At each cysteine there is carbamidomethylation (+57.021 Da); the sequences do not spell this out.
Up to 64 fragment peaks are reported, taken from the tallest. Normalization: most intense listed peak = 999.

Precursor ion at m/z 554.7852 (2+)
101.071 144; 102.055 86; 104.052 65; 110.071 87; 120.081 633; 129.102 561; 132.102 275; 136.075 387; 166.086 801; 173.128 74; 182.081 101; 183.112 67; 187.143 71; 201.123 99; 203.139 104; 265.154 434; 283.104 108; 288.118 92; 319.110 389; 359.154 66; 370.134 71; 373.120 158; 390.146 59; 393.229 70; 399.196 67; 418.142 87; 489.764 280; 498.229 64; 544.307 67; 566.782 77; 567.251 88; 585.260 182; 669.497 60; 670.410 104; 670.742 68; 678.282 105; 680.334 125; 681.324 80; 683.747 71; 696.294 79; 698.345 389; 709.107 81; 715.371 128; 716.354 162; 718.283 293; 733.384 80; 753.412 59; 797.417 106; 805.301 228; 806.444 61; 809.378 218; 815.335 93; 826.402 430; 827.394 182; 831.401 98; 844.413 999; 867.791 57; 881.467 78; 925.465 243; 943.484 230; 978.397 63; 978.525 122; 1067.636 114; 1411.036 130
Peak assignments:
101.07: imm. Q
102.06: a1
120.08: imm. F
166.09: y1
173.13: int. SL-CO
183.11: int. SL-H2O
201.12: int. SL
265.15: y2
283.10: b3-H2O
370.13: b4-H2O
498.23: b5-H2O
585.26: b6-H2O
698.35: b7-H2O
716.35: b7
826.40: b8-H2O
827.39: b8-NH3
844.41: b8
925.47: b9-H2O
943.48: b9
Proposed peptide: EGNSKSLQVF [0.90]
Modified residues: none
Chemical formula: C48H77N13O17
Calculated monoisotopic mass: 1107.5560 Da
Bonds covered: 3 of 9
Protein: Protein mono-ADP-ribosyltransferase PARP9 (PARP9, Q8IXQ6)
Location: 101-110
Observed mass: 1107.556 Da
Order not fixed by the main ion series: E1-L7

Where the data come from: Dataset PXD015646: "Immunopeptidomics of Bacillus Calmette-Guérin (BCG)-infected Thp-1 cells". Sample details: organism: Homo sapiens infected with Mycobacterium bovis BCG; strain: THP-1; material: macrophage-like cells (PMA-differentiated); treatment: infection with BCG-GFP; extract: HLA class I-bound peptides (W6/32 immunoprecipitation); fraction: pooled odd HPLC fractions. Digestion enzyme: none used. MS/MS acquired on Orbitrap Fusion Lumos.